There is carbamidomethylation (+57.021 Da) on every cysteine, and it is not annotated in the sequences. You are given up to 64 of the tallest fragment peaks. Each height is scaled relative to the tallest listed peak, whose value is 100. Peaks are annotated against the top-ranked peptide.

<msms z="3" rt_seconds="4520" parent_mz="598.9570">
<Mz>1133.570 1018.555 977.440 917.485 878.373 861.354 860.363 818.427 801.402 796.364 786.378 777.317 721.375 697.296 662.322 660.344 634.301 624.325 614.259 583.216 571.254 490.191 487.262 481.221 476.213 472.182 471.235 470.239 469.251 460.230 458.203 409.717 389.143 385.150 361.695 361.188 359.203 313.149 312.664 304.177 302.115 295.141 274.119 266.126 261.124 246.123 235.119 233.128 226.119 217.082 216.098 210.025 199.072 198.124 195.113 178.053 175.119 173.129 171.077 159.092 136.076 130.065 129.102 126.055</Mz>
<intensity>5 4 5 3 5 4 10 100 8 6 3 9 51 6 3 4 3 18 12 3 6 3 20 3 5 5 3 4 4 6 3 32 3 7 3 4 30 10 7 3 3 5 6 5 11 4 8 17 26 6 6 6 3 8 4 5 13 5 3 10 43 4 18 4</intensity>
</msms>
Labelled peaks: 136.076 Y immonium, 159.092 W immonium, 175.119 y1, 195.113 int PP, 198.124 int PQ-28, 199.072 int DT-18, 216.098 int QS, 217.082 int DT, 226.119 int PQ, 233.128 a2, 235.119 int PH, 246.123 int SW-28, 261.124 b2, 266.126 int HQ, 274.119 int SW, 295.141 int PQS-18, 302.115 int WD, 312.664 y5(2+), 313.149 int PQS, 359.203 y3, 361.188 y6(2+), 389.143 int SWD, 409.717 y7(2+), 458.203 b4-18, 460.230 int PPHQ, 469.251 y4-18, 470.239 y4-17, 476.213 b4, 487.262 y4, 490.191 int SWDT, 614.259 int PQSWD, 624.325 y5, 721.375 y6, 777.317 b6, 801.402 y7-17, 818.427 y7, 860.363 b7-18, 878.373 b7, 917.485 y8, 977.440 b8, 1018.555 y9, 1133.570 y10
Suggested sequence: YPQSWDTVPPHQPSR
Probability correct: 0.99
Alternatives: none in contention
Chemical formula: C81H115N23O24 | Calculated mass: 1793.8485 Da | Bond coverage: 11 of 14 | From protein: Uncharacterized protein (LtaPh_0508800, A0A640K953) | Protein's organism: Leishmania tarentolae | Observed mass: 1793.849 Da | Stretches of unproven order: Y1-P2, Q3-S4, P13-S14

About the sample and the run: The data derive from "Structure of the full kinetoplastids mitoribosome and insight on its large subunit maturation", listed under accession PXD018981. Organisms in this study: Leishmania tarentolae and Trypanosoma cruzi cruzi. Protein digestion was performed with trypsin. Instrument for these spectra: Q Exactive.